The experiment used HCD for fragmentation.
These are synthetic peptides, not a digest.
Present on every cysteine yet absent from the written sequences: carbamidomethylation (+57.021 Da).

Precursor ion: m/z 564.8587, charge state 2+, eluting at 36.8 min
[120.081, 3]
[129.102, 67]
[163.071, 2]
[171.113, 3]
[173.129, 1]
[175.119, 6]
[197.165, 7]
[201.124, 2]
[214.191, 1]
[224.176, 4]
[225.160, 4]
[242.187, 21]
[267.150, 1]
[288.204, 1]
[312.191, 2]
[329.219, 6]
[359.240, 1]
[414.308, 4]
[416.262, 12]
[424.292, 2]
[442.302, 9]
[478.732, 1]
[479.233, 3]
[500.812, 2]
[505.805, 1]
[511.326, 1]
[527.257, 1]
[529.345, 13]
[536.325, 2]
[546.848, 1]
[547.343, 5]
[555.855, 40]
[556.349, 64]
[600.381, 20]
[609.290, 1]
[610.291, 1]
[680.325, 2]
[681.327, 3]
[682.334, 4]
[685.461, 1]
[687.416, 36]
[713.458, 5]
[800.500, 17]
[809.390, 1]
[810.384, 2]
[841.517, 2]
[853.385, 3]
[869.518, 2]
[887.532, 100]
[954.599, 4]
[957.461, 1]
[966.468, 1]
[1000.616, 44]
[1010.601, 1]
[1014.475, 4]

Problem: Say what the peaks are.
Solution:
  175.12 y1 +R
  288.20 y2 +I
  359.24 y3 +A
  416.26 y4 +G
  687.42 y7 +SAL
  800.50 y8 +L
  887.53 y9 +S
  1000.62 y10 +L
  500.81 y10²⁺
  242.19 b2 +KL
  329.22 b3 +S
  442.30 b4 +L
  713.46 b7 +SAL
  841.52 b9 +GA
  954.60 b10 +I
  869.52 y9-H2O
  224.18 b2-H2O
  225.16 b2-NH3
  312.19 b3-NH3
  424.29 b4-H2O
  511.33 b5-H2O
  214.19 a2
  414.31 a4
  685.46 a7
  555.86 p-H2O²⁺
  556.35 p-NH3²⁺
  171.11 int. LG
  173.13 int. LS-CO
  201.12 int. LS

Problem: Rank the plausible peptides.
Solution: KLSLSALGAIR
Probability: 99%

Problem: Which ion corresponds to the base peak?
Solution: m/z 887.532, ion y9, the last 9 residues (SLSALGAIR), charge 1+.

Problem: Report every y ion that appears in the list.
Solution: y1, y2, y3, y4, y7, y8, y9 and y10.

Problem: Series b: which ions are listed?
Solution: b2, b3, b4, b7, b9 and b10.

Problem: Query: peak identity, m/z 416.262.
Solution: m/z: 416.262 | Ion: y4 | Description: the last 4 residues (GAIR), charge 1+